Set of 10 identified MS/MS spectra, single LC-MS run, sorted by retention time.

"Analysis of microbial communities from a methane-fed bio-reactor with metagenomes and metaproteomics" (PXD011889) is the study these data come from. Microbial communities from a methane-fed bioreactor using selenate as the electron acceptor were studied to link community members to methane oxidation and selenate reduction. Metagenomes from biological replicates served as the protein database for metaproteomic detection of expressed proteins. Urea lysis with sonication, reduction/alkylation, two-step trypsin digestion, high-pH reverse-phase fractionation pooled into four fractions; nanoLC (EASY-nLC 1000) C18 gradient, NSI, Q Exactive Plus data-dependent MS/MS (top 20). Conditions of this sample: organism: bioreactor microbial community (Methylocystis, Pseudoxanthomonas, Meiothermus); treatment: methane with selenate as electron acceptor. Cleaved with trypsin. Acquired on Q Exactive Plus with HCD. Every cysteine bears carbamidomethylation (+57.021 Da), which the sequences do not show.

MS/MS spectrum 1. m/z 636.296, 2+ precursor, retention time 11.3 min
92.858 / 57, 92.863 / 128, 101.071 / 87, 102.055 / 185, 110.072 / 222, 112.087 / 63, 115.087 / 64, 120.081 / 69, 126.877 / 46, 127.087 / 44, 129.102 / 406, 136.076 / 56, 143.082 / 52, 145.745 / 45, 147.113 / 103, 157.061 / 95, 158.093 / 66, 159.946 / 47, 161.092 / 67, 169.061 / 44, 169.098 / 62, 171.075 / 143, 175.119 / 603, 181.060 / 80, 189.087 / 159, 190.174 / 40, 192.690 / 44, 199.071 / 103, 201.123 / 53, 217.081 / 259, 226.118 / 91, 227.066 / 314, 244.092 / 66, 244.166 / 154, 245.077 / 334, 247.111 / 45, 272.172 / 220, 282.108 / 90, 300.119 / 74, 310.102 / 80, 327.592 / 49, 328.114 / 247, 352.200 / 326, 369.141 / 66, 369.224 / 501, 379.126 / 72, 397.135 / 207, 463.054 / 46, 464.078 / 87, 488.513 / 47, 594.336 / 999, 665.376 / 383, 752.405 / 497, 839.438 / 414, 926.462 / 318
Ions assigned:
101.07 → Imm-Q
102.06 → a1
112.09 → Imm-R-NH3
158.09 → y1-NH3
161.09 → int. TS-CO
169.10 → int. AP
171.08 → int. TS-H2O
175.12 → y1
189.09 → int. TS
217.08 → a2
226.12 → int. PQ
227.07 → b2-H2O
245.08 → b2
272.17 → y2
328.11 → b3-H2O
352.20 → y3-NH3
369.22 → y3
594.34 → y5
665.38 → y6
752.41 → y7
839.44 → y8
926.46 → y9
ID: EDTSSSAPQPPR (0.99)
Modifications: none
Theoretical neutral mass: 1270.5790 Da
Backbone bonds with an ion: 9 of 11
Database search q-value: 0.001
Precursor neutral mass: 1270.577 Da

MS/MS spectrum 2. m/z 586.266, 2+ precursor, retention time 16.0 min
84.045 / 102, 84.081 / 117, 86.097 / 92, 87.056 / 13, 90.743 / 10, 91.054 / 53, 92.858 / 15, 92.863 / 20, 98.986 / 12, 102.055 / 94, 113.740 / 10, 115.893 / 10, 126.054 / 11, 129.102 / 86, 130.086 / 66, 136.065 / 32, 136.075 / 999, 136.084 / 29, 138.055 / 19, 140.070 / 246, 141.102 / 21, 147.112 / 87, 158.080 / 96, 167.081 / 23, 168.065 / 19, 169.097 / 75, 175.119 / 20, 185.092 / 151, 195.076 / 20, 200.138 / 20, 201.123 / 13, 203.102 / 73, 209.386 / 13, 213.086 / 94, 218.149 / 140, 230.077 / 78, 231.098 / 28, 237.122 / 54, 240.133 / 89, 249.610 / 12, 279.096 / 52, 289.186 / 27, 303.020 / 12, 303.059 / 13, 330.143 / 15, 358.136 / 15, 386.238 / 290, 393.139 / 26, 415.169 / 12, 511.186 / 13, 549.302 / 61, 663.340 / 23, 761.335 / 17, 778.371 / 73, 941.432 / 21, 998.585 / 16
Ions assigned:
84.05 → Imm-E-H2O
84.08 → Imm-K-NH3
87.06 → Imm-N
102.06 → a1
129.10 → y1-H2O
130.09 → y1-NH3
136.08 → Imm-Y
141.10 → int. PA-CO
147.11 → y1
169.10 → int. PA
200.14 → y2-H2O
201.12 → y2-NH3
203.10 → a2
213.09 → b2-H2O
218.15 → y2
230.08 → int. DN
231.10 → b2
240.13 → int. PAA
279.10 → int. YD
289.19 → y3
386.24 → y4
393.14 → int. YDN
549.30 → y5
663.34 → y6
778.37 → y7
941.43 → y8
ID: ETYDNYPAAK (0.99)
Modifications: none
Theoretical neutral mass: 1170.5193 Da
Backbone bonds with an ion: 8 of 9
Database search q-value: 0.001
Precursor neutral mass: 1170.517 Da

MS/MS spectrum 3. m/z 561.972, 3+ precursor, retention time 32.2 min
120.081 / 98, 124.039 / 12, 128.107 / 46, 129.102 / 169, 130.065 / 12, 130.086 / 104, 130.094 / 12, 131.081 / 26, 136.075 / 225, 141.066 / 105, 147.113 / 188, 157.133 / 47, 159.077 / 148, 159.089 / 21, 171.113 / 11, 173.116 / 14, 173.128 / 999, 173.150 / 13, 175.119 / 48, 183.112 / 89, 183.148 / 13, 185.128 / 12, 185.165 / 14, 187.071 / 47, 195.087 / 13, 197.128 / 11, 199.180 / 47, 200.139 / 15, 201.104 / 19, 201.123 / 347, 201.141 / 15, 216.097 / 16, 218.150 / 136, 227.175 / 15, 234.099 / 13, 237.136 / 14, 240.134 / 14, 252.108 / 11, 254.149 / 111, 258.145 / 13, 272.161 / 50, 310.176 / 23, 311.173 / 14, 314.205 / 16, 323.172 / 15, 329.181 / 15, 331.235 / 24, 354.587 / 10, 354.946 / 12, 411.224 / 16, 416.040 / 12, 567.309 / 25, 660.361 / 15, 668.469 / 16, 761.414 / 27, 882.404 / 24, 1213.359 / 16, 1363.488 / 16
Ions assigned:
129.10 → y1-H2O
130.09 → y1-NH3
131.08 → int. SA-CO
141.07 → int. SA-H2O
147.11 → y1
157.13 → int. AL-CO
159.08 → int. SA
171.11 → int. LG
173.13 → a2
183.11 → b2-H2O
185.13 → int. AL
195.09 → int. GH
199.18 → int. LL-CO
200.14 → y2-H2O
201.12 → b2
216.10 → int. TN
218.15 → y2
227.18 → int. LL
240.13 → int. LGS-H2O
254.15 → int. LSA-H2O
258.15 → int. LGS
272.16 → int. LSA
311.17 → int. SQL-H2O
314.21 → b3
329.18 → int. SQL
331.24 → y3
660.36 → y6
761.41 → y7
ID: SLLSALGSGHTNSQLAK (0.90)
Modifications: none
Theoretical neutral mass: 1682.8951 Da
Backbone bonds with an ion: 7 of 16
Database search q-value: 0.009
Precursor neutral mass: 1682.894 Da

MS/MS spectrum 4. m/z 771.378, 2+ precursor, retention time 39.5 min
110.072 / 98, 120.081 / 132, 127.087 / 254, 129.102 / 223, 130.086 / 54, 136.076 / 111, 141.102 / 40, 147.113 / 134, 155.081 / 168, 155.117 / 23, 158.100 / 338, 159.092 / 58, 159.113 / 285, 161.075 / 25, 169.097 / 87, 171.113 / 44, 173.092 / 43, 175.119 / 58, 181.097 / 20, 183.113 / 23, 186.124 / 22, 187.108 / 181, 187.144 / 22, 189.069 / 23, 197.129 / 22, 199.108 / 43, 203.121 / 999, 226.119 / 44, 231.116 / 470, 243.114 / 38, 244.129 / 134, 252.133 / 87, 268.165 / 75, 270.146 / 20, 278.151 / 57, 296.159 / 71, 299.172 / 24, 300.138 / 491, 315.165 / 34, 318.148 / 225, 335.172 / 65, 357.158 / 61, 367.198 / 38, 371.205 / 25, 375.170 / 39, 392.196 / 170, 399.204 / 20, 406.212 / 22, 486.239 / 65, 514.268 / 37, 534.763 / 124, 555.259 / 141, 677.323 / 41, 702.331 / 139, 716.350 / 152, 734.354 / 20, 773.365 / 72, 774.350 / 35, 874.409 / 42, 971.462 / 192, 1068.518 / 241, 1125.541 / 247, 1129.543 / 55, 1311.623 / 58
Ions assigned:
120.08 → Imm-F
127.09 → int. GP-CO
129.10 → y1-H2O
130.09 → y1-NH3
136.08 → Imm-Y
147.11 → y1
155.08 → int. GP
159.11 → int. VS-CO
161.08 → int. GM-CO
169.10 → int. VS-H2O
171.11 → int. PT-CO
173.09 → int. TA
181.10 → int. PT-H2O
187.11 → int. VS
189.07 → int. GM
199.11 → int. PT
203.12 → a2
226.12 → int. SVG-H2O
231.12 → b2
244.13 → int. SVG
252.13 → int. GPP
270.15 → int. PTA
278.15 → y2
296.16 → int. PPT
300.14 → b3-H2O
318.15 → b3
335.17 → y3
367.20 → int. PPTA
375.17 → y4-NH3
392.20 → y4
399.20 → b4-H2O
486.24 → y9++
514.27 → int. PPTAF
534.76 → y10++
555.26 → y5
702.33 → y6
773.37 → y7
874.41 → y8
971.46 → y9
1068.52 → y10
1125.54 → y11
ID: MVSVGPPTAFYGGMK (0.99)
Modifications: none
Theoretical neutral mass: 1540.7418 Da
Backbone bonds with an ion: 13 of 14
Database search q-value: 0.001
Precursor neutral mass: 1540.741 Da

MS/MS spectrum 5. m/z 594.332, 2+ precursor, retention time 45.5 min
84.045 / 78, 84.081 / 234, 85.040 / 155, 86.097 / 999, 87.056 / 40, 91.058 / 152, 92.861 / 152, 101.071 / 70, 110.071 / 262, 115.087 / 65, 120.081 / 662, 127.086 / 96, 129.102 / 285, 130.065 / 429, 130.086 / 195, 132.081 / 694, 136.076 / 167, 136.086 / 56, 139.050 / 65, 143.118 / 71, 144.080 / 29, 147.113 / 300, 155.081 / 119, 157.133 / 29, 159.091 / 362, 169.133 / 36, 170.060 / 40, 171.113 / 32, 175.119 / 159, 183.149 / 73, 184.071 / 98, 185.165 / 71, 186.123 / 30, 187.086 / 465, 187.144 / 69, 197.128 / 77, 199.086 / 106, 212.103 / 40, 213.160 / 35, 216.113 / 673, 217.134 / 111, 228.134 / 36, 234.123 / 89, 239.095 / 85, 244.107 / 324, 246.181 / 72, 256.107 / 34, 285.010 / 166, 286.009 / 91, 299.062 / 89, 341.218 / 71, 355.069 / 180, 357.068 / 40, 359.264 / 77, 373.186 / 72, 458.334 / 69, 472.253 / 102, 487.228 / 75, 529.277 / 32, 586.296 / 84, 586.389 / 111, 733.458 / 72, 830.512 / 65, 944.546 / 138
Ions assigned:
84.08 → Imm-K-NH3
86.10 → Imm-L/I
120.08 → Imm-F
127.09 → int. GP-CO
129.10 → y1-H2O
130.09 → y1-NH3
143.12 → int. AV-CO
147.11 → y1
155.08 → int. GP
159.09 → Imm-W
171.11 → int. AV
185.17 → int. VI-CO
212.10 → int. GGP
213.16 → int. VI
216.11 → a2
228.13 → int. GAV
244.11 → b2
246.18 → y2
341.22 → int. GAVI
359.26 → y3
373.19 → int. PFGA
458.33 → y4
472.25 → int. PFGAV
586.39 → y6
733.46 → y7
830.51 → y8
944.55 → y10
ID: GWGGPFGAVIVK (0.99)
Modifications: none
Theoretical neutral mass: 1186.6499 Da
Backbone bonds with an ion: 8 of 11
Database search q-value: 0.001
Precursor neutral mass: 1186.649 Da

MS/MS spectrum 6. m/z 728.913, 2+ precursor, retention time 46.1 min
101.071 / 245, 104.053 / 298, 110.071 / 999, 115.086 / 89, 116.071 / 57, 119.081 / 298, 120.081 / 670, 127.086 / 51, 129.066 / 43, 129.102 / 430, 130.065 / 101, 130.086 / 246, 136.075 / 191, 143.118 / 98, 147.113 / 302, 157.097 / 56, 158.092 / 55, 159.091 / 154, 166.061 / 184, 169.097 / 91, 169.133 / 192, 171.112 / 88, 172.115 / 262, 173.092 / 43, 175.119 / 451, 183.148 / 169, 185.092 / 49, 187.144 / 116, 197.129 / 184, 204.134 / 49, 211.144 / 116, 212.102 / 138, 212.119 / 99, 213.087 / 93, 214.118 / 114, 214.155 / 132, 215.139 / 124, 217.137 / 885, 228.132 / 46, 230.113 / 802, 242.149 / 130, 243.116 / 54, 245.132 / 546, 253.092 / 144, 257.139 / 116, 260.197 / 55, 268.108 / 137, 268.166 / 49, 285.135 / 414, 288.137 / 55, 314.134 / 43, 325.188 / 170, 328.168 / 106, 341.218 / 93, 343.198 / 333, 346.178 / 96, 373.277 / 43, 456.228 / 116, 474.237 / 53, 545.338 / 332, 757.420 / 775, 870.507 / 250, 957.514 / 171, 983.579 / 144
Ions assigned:
101.07 → Imm-Q
104.05 → Imm-M
158.09 → y1-NH3
175.12 → y1
217.14 → a2
245.13 → b2
314.13 → int. PDT
325.19 → int. LTQ-H2O
328.17 → b3-H2O
343.20 → int. LTQ
346.18 → b3
456.23 → b4-H2O
474.24 → b4
545.34 → y5
757.42 → y7
870.51 → y8
983.58 → y9
ID: MLTQIIPDTLGVR (0.99)
Modifications: none
Theoretical neutral mass: 1455.8119 Da
Backbone bonds with an ion: 7 of 12
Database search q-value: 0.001
Precursor neutral mass: 1455.811 Da

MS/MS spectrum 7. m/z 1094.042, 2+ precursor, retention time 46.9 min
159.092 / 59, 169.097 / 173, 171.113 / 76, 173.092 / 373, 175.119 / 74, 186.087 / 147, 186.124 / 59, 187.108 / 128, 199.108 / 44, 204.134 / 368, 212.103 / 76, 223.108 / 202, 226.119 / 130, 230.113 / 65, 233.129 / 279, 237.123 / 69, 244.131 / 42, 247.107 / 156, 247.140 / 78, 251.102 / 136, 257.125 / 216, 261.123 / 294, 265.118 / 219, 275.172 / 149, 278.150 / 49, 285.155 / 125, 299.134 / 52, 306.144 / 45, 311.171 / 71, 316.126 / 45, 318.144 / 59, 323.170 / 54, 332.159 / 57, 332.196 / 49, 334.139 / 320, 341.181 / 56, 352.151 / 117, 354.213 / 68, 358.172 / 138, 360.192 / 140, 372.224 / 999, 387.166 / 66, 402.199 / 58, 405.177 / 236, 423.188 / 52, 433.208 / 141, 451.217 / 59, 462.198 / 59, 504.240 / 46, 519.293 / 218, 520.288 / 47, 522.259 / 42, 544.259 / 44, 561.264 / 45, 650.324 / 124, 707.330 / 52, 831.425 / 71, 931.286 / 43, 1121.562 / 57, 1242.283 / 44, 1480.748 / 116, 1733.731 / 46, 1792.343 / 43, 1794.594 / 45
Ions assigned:
169.10 → b2-H2O
186.12 → y2-H2O
187.11 → b2
204.13 → y2
212.10 → int. TAG-H2O
226.12 → int. PAG
230.11 → int. TAG
257.13 → int. AGQ
275.17 → y3
332.16 → b3-H2O
334.14 → int. SYT-H2O
352.15 → int. SYT
354.21 → y4-H2O
358.17 → int. TAGQ
360.19 → int. PYV
372.22 → y4
423.19 → int. SYTA
433.21 → b4-H2O
451.22 → b4
504.24 → b5-H2O
519.29 → y5
522.26 → b5
561.26 → b6-H2O
650.32 → y6
707.33 → b7
1121.56 → y11
1480.75 → y14
ID: VSYTAGQPYVGATLEMFPAGK (0.99)
Modifications: none
Theoretical neutral mass: 2186.0718 Da
Backbone bonds with an ion: 10 of 20
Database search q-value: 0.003
Precursor neutral mass: 2186.069 Da

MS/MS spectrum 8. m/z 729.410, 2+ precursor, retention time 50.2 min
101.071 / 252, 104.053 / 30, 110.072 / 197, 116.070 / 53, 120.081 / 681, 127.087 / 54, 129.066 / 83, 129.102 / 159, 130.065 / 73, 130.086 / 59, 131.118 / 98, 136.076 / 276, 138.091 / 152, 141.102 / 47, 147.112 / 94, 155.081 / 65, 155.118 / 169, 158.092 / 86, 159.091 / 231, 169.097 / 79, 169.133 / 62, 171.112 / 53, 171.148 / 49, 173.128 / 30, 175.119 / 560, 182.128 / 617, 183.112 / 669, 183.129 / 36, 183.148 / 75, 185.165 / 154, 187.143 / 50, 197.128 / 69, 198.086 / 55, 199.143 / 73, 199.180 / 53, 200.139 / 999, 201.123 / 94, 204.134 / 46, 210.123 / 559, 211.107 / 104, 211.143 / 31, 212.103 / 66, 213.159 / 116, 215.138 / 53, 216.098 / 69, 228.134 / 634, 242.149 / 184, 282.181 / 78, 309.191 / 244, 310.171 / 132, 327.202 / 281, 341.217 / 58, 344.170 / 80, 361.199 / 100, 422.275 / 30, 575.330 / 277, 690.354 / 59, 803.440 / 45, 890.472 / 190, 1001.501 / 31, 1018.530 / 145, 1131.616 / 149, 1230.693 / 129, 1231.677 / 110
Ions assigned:
101.07 → a1
158.09 → y1-NH3
159.09 → Imm-W
171.15 → int. VV-CO
173.13 → int. SL-CO
175.12 → y1
183.11 → int. SL-H2O
185.17 → int. VL-CO
187.14 → int. TL-CO
197.13 → int. TL-H2O
198.09 → int. QS-H2O
199.14 → int. VV
200.14 → a2
201.12 → int. SL
210.12 → b2-H2O
211.11 → b2-NH3
213.16 → int. VL
215.14 → int. TL
216.10 → int. QS
228.13 → b2
242.15 → int. LQ
309.19 → b3-H2O
327.20 → b3
341.22 → int. VLQ
344.17 → y2-NH3
361.20 → y2
422.28 → b4-H2O
575.33 → y4
690.35 → y5
803.44 → y6
890.47 → y7
1001.50 → y8-NH3
1018.53 → y8
1131.62 → y9
1230.69 → y10
ID: QVVLQSLDTLWR (0.99)
Modifications: none
Theoretical neutral mass: 1456.8038 Da
Backbone bonds with an ion: 9 of 11
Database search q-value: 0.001
Precursor neutral mass: 1456.805 Da

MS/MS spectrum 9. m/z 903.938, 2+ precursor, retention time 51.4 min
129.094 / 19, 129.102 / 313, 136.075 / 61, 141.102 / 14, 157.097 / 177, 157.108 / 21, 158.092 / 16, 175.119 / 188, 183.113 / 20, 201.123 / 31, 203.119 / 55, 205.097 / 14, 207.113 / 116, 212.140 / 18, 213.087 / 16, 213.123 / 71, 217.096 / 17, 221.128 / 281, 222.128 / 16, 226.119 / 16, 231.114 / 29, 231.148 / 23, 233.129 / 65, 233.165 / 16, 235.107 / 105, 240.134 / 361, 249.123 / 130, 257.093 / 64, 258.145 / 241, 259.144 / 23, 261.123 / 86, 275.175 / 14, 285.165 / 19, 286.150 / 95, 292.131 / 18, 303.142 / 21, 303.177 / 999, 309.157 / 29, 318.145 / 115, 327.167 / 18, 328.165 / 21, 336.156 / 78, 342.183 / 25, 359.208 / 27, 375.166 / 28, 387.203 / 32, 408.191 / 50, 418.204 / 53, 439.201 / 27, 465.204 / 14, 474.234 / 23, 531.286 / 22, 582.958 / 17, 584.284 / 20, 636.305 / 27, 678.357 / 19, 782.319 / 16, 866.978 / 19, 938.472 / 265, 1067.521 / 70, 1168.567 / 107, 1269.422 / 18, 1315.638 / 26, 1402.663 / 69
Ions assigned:
129.10 → a2
136.08 → Imm-Y
157.10 → b2
157.11 → y1-H2O
158.09 → y1-NH3
175.12 → y1
183.11 → int. VT-H2O
201.12 → int. VT
207.11 → int. FS-CO
217.10 → int. FS-H2O
221.13 → int. TF-CO
231.11 → int. TF-H2O
233.13 → int. PY-CO
235.11 → int. FS
240.13 → b3-H2O
249.12 → int. TF
258.15 → b3
261.12 → int. PY
285.17 → y2-H2O
286.15 → y2-NH3
303.18 → y2
318.15 → int. TFS-H2O
336.16 → int. TFS
387.20 → b4-H2O
408.19 → int. PYF
418.20 → y3
474.23 → b5-H2O
531.29 → y4
636.31 → int. PYFLD
678.36 → y5
938.47 → y7
1067.52 → y8
1168.57 → y9
1315.64 → y10
1402.66 → y11
ID: GVTFSFTEPYFLDQR (0.99)
Modifications: none
Theoretical neutral mass: 1805.8625 Da
Backbone bonds with an ion: 12 of 14
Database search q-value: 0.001
Precursor neutral mass: 1805.861 Da

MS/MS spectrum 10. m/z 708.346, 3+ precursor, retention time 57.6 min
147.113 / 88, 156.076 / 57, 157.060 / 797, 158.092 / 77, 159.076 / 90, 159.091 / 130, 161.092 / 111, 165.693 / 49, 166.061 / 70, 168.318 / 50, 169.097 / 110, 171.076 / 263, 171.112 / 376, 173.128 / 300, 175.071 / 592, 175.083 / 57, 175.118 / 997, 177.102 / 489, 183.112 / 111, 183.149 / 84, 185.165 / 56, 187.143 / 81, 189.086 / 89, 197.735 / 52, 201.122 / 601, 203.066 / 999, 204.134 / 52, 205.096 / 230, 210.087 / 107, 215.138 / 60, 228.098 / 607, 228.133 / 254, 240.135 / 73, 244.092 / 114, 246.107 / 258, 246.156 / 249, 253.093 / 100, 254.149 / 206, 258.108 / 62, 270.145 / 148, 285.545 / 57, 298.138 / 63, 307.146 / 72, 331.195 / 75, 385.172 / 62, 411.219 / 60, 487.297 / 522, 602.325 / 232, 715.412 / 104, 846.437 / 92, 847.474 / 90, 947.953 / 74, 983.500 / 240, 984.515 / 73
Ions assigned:
158.09 → y1-NH3
175.07 → a2
175.12 → y1
203.07 → b2
228.10 → int. STG-H2O
228.13 → int. GIG
246.11 → int. STG
246.16 → y2
298.14 → b3-H2O
385.17 → b4-H2O
487.30 → y4
602.33 → y5
715.41 → y6
846.44 → y7
983.50 → y8
ID: SDISTGIGFFDHMLDQIAR (0.90)
Modifications: none
Theoretical neutral mass: 2122.0153 Da
Backbone bonds with an ion: 8 of 18
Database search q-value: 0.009
Precursor neutral mass: 2122.016 Da